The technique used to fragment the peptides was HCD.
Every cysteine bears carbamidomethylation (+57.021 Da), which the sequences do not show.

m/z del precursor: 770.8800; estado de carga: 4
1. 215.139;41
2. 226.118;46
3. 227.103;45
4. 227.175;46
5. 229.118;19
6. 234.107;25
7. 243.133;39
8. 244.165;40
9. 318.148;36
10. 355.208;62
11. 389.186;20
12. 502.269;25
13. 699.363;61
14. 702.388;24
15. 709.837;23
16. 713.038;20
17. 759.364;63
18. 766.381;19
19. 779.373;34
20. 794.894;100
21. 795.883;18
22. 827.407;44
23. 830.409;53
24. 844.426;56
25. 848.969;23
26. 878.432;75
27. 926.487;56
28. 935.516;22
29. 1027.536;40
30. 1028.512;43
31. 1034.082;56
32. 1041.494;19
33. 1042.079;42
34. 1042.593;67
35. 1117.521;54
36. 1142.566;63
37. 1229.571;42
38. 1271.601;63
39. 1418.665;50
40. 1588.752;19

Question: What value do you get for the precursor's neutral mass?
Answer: Evaluating 4 × (m/z − 1.00728) gives 3079.491 Da.

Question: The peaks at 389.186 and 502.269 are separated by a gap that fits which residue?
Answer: The gap amounts to 113.083; the matching residue is leucine or isoleucine (L/I) at residue mass 113.084.

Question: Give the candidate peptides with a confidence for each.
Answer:
1. AVM[+15.9949]ALQEASEAYLVGLFEDTNLCAIHAK	0.99

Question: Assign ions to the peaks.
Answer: 318.148 [b3], 355.208 [y3], 389.186 [b4], 502.269 [b5], 699.363 [y6], 709.837 [y12++], 759.364 [b7], 766.381 [y13++], 794.894 [y14++], 830.409 [b8], 844.426 [y15++], 926.487 [y8], 1027.536 [y9], 1117.521 [b11], 1142.566 [y10], 1271.601 [y11], 1418.665 [y12], 1588.752 [y14]